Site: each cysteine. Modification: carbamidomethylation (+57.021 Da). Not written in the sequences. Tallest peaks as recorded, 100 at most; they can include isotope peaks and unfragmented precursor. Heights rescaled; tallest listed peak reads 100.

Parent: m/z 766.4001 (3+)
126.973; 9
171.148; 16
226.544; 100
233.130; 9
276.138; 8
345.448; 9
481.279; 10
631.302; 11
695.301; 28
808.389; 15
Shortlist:
- VVVGTFQALSGPYAVIGQEM(ox)SK 0.60
Precursor neutral mass: 2296.178 Da
Ion assignments: 171.148 a2, 631.302 y6-CH4SO, 695.301 y6, 808.389 y7

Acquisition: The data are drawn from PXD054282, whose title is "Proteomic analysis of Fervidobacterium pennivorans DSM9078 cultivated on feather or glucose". The material is from Fervidobacterium pennivorans DSM 9078. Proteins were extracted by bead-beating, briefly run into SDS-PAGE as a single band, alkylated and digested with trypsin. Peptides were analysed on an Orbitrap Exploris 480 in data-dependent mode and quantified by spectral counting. The sample: strain: DSM 9078; genome: CP003260. The digestion used trypsin. The peptides were measured on Orbitrap Exploris 480.